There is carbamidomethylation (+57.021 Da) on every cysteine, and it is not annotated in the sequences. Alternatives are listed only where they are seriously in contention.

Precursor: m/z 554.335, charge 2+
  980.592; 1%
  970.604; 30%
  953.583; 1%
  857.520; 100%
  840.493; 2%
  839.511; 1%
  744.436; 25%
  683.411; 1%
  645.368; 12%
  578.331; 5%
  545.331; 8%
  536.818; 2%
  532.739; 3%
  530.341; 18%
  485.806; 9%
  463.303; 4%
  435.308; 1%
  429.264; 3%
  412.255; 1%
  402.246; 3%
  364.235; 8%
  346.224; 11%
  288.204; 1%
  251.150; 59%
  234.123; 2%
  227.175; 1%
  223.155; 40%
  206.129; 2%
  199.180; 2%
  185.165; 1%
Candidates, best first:
1. HLLVDKNIR - 99%
Theoretical neutral mass: 1106.6560 Da; Bonds covered: 7 of 8; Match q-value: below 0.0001; Source protein: Uncharacterized protein (CTHT_0002640, G0RZE1); Observed mass: 1106.655 Da
Ions assigned:
  980.592; 1% "?"
  970.604; 30% "y8"
  953.583; 1% "y8-NH3"
  857.520; 100% "y7"
  840.493; 2% "y7-NH3"
  839.511; 1% "y7-H2O"
  744.436; 25% "y6"
  683.411; 1% "?"
  645.368; 12% "y5"
  578.331; 5% "b5"
  545.331; 8% "precursor-H2O++"
  536.818; 2% "?"
  532.739; 3% "?"
  530.341; 18% "y4"
  485.806; 9% "y8++"
  463.303; 4% "b4"
  435.308; 1% "a4"
  429.264; 3% "y7++"
  412.255; 1% "?"
  402.246; 3% "y3"
  364.235; 8% "b3"
  346.224; 11% "b3-H2O"
  288.204; 1% "y2"
  251.150; 59% "b2"
  234.123; 2% "?"
  227.175; 1% "internal-LL"
  223.155; 40% "a2"
  206.129; 2% "?"
  199.180; 2% "internal-LL-CO"
  185.165; 1% "?"

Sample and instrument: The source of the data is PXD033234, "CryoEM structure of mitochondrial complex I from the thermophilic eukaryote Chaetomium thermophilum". The sample material stems from Thermochaetoides thermophila. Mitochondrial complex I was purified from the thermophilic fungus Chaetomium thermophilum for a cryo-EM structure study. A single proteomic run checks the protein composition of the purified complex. Recorded for this sample: material: purified mitochondrial complex I. The enzyme used for digestion was trypsin. Mass spectrometer Orbitrap Fusion Lumos, fragmentation HCD.